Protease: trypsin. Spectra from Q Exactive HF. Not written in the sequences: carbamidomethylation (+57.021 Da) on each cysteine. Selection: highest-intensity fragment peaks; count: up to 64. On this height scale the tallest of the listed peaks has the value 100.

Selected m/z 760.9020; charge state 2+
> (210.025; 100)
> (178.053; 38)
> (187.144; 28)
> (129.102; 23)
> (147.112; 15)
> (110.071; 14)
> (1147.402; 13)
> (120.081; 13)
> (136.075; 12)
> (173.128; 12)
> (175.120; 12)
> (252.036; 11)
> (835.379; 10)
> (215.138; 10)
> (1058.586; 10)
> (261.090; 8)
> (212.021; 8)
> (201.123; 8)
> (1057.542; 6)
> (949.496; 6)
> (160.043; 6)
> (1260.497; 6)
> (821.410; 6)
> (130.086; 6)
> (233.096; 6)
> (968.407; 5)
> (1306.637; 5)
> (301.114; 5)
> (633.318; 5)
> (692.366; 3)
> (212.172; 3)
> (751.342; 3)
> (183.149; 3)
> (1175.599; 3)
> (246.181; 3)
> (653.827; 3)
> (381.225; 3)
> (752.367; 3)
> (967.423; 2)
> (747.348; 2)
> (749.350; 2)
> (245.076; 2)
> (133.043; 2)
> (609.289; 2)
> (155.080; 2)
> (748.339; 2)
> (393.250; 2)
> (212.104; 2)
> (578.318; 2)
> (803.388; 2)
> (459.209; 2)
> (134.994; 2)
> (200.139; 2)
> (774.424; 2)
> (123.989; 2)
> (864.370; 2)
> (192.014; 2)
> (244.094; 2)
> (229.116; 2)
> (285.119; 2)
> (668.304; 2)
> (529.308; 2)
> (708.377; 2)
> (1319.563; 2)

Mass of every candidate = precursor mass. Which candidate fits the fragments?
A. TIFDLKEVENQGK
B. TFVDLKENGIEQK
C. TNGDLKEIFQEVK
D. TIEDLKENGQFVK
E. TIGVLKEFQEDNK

D, namely TIEDLKENGQFVK.

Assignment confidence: 0.99
Fragment annotation: immonium F 120.081, y1-H2O 129.102, y1-NH3 130.086, y1 147.112, a2 187.144, b2 215.138, y2 246.181, internal ENG 301.114, y3 393.250, b4 459.209, y5 578.318, y11++ 653.827, y6 692.366, y7-H2O 803.388, y7 821.410, y8 949.496, y11 1306.637